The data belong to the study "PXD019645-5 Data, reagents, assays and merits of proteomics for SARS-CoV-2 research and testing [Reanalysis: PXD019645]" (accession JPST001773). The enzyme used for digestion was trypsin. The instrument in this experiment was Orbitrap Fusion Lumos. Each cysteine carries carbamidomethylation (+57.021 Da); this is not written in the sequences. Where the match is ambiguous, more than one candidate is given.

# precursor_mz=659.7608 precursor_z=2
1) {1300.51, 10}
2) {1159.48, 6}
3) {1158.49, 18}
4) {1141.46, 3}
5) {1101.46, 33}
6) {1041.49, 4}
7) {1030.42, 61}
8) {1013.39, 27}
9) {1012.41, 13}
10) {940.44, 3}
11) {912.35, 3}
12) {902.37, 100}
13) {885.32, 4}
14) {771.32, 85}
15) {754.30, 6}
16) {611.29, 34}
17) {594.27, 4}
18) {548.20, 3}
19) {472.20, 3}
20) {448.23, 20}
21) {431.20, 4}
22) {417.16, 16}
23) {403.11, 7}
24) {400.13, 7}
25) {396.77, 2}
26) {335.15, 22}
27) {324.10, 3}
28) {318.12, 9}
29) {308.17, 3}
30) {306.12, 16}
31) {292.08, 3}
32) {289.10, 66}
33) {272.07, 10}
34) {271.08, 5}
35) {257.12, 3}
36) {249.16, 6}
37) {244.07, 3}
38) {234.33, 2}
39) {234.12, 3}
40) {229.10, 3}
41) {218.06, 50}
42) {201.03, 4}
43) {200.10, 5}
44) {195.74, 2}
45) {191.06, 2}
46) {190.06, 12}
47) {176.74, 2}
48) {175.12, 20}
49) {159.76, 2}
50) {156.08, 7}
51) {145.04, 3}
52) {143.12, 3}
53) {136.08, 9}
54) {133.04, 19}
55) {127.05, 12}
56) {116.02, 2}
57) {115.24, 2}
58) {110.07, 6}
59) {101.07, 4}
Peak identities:
175.12,y1 +R
335.15,y2 +C
448.23,y3 +L
611.29,y4 +Y
771.32,y5 +C
902.37,y6 +M
1030.42,y7 +Q
1101.46,y8 +A
1158.49,y9 +G
218.06,b2 +CG
289.10,b3 +A
417.16,b4 +Q
548.20,b5 +M
318.12,y2-NH3
431.20,y3-NH3
594.27,y4-NH3
754.30,y5-NH3
1013.39,y7-NH3
1141.46,y9-NH3
271.08,b3-H2O
400.13,b4-NH3
133.04,a1
190.06,a2
200.10,internal-AQ
257.12,internal-GAQ
292.08,internal-MC
324.10,internal-CY
101.07,Q immonium
136.08,Y immonium
ID: CGAQMCYLCR
Probability correct: 0.99
Modifications: only the fixed ones | Calculated mass: 1317.5087 Da | Intensity explained: 81%